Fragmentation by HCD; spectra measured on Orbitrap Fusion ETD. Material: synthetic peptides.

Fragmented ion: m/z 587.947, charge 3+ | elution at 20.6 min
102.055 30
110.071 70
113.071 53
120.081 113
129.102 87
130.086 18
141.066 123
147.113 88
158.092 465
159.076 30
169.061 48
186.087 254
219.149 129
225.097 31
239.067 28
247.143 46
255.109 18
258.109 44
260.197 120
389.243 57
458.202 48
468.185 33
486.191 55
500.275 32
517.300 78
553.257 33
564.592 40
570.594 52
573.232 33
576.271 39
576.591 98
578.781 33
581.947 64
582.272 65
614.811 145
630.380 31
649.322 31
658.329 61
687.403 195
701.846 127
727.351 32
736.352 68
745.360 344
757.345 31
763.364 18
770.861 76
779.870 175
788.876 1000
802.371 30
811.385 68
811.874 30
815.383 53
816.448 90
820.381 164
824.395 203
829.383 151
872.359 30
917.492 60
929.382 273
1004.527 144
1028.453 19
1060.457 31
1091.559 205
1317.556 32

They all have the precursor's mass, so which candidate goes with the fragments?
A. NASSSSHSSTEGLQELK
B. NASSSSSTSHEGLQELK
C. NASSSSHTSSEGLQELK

(A)
How many b and y ions match? 17 for A, 14 for B and 15 for C.

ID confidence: firm
Annotated peaks:
imm. E: 102.055
imm. H: 110.071
y1-H2O: 129.102
y1-NH3: 130.086
int(AS-H2O): 141.066
y1: 147.113
a2: 158.092
int(AS): 159.076
b2-NH3: 169.061
b2: 186.087
int(SH): 225.097
b3-H2O: 255.109
int(QE): 258.109
y2: 260.197
y3: 389.243
y4-NH3: 500.275
y4: 517.300
parent-H2O+++: 581.947
parent-NH3+++: 582.272
y11++: 614.811
y5: 630.380
y12-H2O++: 649.322
y12++: 658.329
y6: 687.403
y13++: 701.846
y14-H2O++: 736.352
y14++: 745.360
y15-H2O++: 779.870
y15++: 788.876
y16-H2O++: 815.383
y7: 816.448
y16++: 824.395
y8: 917.492
y9: 1004.527
y10: 1091.559